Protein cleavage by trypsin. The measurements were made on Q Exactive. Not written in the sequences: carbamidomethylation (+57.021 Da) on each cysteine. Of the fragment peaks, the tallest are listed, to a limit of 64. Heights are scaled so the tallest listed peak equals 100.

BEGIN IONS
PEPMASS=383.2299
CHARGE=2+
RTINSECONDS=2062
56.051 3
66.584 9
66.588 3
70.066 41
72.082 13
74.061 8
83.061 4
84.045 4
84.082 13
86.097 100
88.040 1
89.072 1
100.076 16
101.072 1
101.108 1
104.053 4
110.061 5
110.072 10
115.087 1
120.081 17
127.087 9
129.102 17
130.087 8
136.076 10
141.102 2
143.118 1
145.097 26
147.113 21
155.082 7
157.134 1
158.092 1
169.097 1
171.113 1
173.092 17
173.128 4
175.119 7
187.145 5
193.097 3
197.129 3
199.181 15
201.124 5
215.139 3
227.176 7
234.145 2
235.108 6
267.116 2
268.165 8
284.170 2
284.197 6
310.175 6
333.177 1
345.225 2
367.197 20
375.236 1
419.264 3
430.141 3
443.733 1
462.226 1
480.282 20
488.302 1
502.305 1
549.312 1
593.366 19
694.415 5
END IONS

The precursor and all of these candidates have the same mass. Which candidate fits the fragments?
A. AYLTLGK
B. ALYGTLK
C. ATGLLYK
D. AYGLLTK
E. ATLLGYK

E
For the b and y ions, the match counts are 3 for A, 2 for B, 5 for C, 3 for D and 7 for E.

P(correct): 99%
Assigned peaks: 74.061 immonium T, 84.082 immonium K-NH3, 86.097 immonium L/I, 101.108 immonium K, 129.102 y1-H2O, 130.087 y1-NH3, 136.076 immonium Y, 143.118 internal LG-CO, 145.097 a2, 147.113 y1, 155.082 b2-H2O, 171.113 internal LG, 173.092 b2, 187.145 internal TL-CO, 197.129 internal TL-H2O, 199.181 internal LL-CO, 215.139 internal TL, 227.176 internal LL, 268.165 b3-H2O, 284.197 internal LLG, 310.175 y2, 367.197 y3, 480.282 y4, 593.366 y5, 694.415 y6